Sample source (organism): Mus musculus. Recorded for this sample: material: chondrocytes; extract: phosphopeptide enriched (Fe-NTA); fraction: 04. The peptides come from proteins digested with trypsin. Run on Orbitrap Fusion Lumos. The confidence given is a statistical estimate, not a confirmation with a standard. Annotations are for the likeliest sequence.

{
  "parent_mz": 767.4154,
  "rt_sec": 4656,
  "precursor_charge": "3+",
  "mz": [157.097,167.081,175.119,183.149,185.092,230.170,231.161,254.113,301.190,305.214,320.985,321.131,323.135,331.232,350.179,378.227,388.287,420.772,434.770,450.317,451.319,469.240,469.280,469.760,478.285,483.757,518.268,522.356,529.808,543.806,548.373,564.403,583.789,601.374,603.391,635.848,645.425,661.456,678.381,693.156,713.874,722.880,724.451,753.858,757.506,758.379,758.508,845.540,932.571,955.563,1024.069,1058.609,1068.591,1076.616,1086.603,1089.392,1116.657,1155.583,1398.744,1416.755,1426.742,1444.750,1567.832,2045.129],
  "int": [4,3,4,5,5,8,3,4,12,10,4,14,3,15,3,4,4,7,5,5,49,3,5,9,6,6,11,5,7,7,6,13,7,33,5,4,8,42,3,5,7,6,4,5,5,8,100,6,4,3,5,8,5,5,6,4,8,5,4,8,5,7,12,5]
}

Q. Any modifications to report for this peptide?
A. Yes. Modification entry: a TMTpro tag on the N-terminus, phosphorylation on S3 and a TMTpro tag on K16.

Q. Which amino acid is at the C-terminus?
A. K, lysine.

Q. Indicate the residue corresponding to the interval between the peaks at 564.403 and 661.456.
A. The difference is 97.053, which corresponds to proline (P), residue mass 97.053.

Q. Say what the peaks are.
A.
451.319 y1 +K[TMTpro]
564.403 y2 +I
661.456 y3 +P
331.232 y3^2
758.508 y4 +P
845.540 y5 +S
932.571 y6 +S
1116.657 y8 +PS
231.161 b1^2 +[TMTpro]-R
350.179 b3^2 +AS[Phospho]
483.757 b6^2 +PGL
601.374 b3-H3PO4
301.190 b3-H3PO4^2
378.227 b5-H3PO4^2
434.770 b6-H3PO4^2
955.563 b7-H3PO4
478.285 b7-H3PO4^2
518.268 b7-H2O^2
1086.603 b8-H3PO4
543.806 b8-H3PO4^2
583.789 b8-H2O^2
635.848 b10-H3PO4^2
1444.750 b12-H3PO4
722.880 b12-H3PO4^2
157.097 internal-PS-CO
167.081 internal-PS-H2O
185.092 internal-PS
305.214 cleaved tag

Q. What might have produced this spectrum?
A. [TMTpro]-RAS[Phospho]PGLSMPSSSPPIK[TMTpro] (0.99)

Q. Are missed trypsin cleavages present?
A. n = 1; after R1.

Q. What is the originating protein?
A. Krueppel-like factor 3 (Klf3, Q60980), residues 89 to 104.

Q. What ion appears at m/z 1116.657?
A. The m/z 1116.657 peak is y8, meaning the last 8 residues (PSSSPPIK), charge 1+.